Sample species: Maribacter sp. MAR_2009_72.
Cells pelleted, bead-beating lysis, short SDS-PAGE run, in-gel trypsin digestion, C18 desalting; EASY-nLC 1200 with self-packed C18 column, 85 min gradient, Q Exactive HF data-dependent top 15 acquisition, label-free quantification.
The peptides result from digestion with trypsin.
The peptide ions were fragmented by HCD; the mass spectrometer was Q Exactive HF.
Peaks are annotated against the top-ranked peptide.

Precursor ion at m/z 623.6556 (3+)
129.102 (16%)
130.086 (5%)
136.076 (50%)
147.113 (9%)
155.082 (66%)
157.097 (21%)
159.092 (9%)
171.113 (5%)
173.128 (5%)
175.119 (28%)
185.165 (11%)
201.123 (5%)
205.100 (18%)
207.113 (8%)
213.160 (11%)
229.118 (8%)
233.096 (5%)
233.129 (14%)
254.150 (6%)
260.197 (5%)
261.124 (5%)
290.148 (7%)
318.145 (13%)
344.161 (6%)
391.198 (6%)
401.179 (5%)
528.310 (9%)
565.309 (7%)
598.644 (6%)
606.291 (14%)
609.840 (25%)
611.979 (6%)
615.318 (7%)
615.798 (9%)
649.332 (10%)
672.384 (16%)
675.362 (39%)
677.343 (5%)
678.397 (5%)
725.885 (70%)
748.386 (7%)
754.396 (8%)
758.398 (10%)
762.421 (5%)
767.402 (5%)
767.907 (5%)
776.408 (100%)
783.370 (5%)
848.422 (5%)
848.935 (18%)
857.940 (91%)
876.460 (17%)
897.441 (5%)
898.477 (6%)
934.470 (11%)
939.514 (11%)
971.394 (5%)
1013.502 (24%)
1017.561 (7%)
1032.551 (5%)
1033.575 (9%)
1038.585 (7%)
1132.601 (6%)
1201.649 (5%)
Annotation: y1 +R at 175.119, y5 at 672.384, y8++ +VQR at 528.310, y9++ +Y at 609.840, y10++ +M at 675.362, y11++ +T at 725.885, y12++ +T at 776.408, y13++ +Y at 857.940, b2 +GP at 155.082, b3 +Y at 318.145, y7-NH3 at 939.514, y8-NH3 at 1038.585, y9-NH3 at 1201.649, y12-H2O++ at 767.402, y13-H2O++ at 848.935, b4-H2O at 401.179, a3 at 290.148, TM-CO internal at 205.100, TM internal at 233.096, PY-CO internal at 233.129, PY internal at 261.124, YVQ internal at 391.198, immonium Y at 136.076, immonium W at 159.092, y12-H2O++ iso1 at 767.907
Possible sequences: {"GPYTTMYVQRPWTIR": 0.99}
PTMs: none
Elemental formula: C86H129N23O22S
Precursor mass error: +2.5 ppm
Observed mass: 1867.945 Da
Order not shown by the fragments: G1-P2, V8-R10, P11-I14